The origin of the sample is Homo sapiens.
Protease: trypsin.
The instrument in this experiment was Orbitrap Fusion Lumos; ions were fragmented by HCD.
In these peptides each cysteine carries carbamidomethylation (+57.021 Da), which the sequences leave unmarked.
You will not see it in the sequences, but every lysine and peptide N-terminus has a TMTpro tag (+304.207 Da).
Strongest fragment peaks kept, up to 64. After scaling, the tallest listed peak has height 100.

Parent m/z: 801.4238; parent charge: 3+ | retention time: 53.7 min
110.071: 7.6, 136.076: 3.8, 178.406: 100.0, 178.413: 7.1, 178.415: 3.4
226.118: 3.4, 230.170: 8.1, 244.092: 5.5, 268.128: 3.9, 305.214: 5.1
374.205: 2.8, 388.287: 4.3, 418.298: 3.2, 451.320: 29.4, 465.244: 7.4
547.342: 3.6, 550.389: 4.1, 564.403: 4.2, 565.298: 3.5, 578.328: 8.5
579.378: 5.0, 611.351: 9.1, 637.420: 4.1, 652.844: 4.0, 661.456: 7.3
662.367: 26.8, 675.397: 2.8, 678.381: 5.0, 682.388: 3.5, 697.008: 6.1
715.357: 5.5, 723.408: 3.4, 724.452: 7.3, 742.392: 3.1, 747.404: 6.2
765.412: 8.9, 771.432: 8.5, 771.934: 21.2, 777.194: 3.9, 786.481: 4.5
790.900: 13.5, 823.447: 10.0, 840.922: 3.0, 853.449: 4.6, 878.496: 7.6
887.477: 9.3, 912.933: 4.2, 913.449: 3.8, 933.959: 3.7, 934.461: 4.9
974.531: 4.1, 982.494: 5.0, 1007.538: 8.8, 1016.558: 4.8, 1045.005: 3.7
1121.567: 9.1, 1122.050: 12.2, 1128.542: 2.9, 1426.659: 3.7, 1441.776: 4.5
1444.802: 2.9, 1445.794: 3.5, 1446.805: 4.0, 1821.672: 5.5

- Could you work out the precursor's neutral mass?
  Applying (m/z − 1.00728) × 3 yields 2401.250 Da.

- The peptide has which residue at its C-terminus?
  It is lysine (K).

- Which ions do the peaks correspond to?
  {"y1 +K": 451.320, "y2 +C": 611.351, "y3 +A": 682.388, "y5 +GN": 853.449, "y6 +E": 982.494, "b2 +ME": 565.298, "b3 +L": 678.381, "b4 +S": 765.412, "b5 +L": 878.496, "b6 +E": 1007.538, "b4-18": 747.404, "cleaved tag": 305.214}

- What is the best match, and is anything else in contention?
  MELSLENVTVEGNACK, 99%